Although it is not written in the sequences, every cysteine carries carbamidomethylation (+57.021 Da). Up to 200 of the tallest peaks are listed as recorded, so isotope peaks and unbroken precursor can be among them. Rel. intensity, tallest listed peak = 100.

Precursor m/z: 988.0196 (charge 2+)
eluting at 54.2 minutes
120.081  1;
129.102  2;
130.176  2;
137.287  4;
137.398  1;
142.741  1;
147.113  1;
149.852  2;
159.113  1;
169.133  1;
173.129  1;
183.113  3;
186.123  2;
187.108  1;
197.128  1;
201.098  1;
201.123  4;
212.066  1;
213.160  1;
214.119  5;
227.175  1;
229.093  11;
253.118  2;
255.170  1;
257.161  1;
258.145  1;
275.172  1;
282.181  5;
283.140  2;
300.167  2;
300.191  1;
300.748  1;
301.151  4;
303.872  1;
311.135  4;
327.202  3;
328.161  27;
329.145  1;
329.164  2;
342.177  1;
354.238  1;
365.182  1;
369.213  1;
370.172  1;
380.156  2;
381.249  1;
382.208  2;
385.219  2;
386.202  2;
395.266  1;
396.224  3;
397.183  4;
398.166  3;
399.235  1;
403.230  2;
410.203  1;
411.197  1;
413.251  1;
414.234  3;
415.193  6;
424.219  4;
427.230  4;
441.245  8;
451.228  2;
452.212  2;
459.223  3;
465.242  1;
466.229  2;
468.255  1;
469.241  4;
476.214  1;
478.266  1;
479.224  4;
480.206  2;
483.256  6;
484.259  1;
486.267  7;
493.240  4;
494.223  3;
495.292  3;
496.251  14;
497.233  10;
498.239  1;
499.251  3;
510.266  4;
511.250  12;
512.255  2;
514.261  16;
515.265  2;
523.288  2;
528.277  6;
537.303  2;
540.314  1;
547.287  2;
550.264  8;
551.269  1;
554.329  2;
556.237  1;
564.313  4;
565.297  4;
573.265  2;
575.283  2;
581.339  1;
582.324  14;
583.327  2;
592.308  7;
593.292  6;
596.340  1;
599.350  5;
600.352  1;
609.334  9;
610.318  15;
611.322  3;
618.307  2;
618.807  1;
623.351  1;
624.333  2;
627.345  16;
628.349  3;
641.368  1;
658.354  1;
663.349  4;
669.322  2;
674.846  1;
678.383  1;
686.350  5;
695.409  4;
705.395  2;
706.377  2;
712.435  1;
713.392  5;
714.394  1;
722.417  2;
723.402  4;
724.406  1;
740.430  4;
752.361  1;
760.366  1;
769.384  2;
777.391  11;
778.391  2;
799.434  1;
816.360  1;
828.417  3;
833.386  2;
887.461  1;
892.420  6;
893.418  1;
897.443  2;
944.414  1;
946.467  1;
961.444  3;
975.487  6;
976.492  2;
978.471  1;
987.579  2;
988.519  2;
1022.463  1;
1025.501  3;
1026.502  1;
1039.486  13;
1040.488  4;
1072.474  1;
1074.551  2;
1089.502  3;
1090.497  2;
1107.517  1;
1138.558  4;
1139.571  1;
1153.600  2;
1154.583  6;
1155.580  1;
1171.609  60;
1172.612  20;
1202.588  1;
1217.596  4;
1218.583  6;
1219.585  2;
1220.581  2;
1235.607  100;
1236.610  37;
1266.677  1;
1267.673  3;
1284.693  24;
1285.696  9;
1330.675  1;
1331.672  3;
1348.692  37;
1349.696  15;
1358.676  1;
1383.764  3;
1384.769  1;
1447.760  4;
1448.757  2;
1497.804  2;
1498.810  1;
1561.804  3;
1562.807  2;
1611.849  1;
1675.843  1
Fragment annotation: 147.113 (y1) | 275.172 (y2) | 403.230 (y3) | 550.264 (y4) | 663.349 (y5) | 777.391 (y6) | 892.420 (y7) | 1039.486 (y8) | 1138.558 (y9) | 1235.607 (y10) | 618.307 (y10(2+)) | 1348.692 (y11) | 674.846 (y11(2+)) | 1447.760 (y12) | 1561.804 (y13) | 1675.843 (y14) | 201.123 (b2) | 300.191 (b3) | 414.234 (b4) | 528.277 (b5) | 627.345 (b6) | 740.430 (b7) | 129.102 (y1-18) | 257.161 (y2-18) | 258.145 (y2-17) | 385.219 (y3-18) | 386.202 (y3-17) | 486.267 (y4-64) | 713.392 (y6-64) | 760.366 (y6-17) | 828.417 (y7-64) | 975.487 (y8-64) | 1022.463 (y8-17) | 1074.551 (y9-64) | 1171.609 (y10-64) | 1217.596 (y10-18) | 1218.583 (y10-17) | 1284.693 (y11-64) | 1330.675 (y11-18) | 1331.672 (y11-17) | 1383.764 (y12-64) | 1497.804 (y13-64) | 1611.849 (y14-64) | 183.113 (b2-18) | 282.181 (b3-18) | 396.224 (b4-18) | 510.266 (b5-18) | 511.250 (b5-17) | 609.334 (b6-18) | 610.318 (b6-17) | 722.417 (b7-18) | 723.402 (b7-17) | 173.129 (a2) | 599.350 (a6) | 712.435 (a7) | 159.113 (SV-28 internal) | 169.133 (PV-28 internal) | 186.123 (VN-28 internal) | 187.108 (SV internal) | 197.128 (PV internal) | 201.098 (NN-28 internal) | 213.160 (VL internal) | 214.119 (VN internal) | 229.093 (NN internal) | 283.140 (SVN-18 internal) | 301.151 (SVN internal) | 327.202 (NVL internal) | 328.161 (VNN internal) | 415.193 (SVNN internal) | 427.230 (VNNV internal) | 441.245 (NNVL internal) | 459.223 (PVFD internal) | 476.214 (VFDN internal) | 573.265 (PVFDN internal) | 686.350 (PVFDNL internal) | 120.081 (imm. F) | 329.164 (VNN internal iso1) | 512.255 (b5-17 iso1) | 551.269 (y4 iso1) | 600.352 (a6 iso1) | 611.322 (b6-17 iso1) | 618.807 (y10(2+) iso1) | 628.349 (b6 iso1) | 714.394 (y6-64 iso1) | 724.406 (b7-17 iso1) | 778.391 (y6 iso1) | 893.418 (y7 iso1) | 976.492 (y8-64 iso1) | 1040.488 (y8 iso1) | 1139.571 (y9 iso1) | 1172.612 (y10-64 iso1) | 1219.585 (y10-17 iso1) | 1220.581 (y10-17 iso2) | 1236.610 (y10 iso1) | 1285.696 (y11-64 iso1) | 1349.696 (y11 iso1) | 1384.769 (y12-64 iso1) | 1448.757 (y12 iso1) | 1498.810 (y13-64 iso1) | 1562.807 (y13 iso1)
Peptide candidates:
1) ISVNNVLPVFDNLM[Oxidation]QQK	0.99
Molecular formula: C87H143N23O27S
Theoretical neutral mass: 1974.0244 Da
Precursor error: +0.1 ppm
Share of listed intensity explained: 72%
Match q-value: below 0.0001
Protein match: Cathepsin D (CTSD, P07339)
Protein positions: 206-222
Species: Homo sapiens

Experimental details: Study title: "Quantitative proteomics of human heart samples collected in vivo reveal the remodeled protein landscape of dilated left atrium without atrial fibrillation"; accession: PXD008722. Source organism: Homo sapiens. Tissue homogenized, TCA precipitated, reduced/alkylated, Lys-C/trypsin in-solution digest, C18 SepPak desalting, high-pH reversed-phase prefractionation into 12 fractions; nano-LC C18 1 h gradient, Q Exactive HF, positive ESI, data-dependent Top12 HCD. Sample details: material: right atrium biopsy; clinical group: mitral valve regurgitation; fraction: 5. The digestion used trypsin. Fragmentation mode: HCD.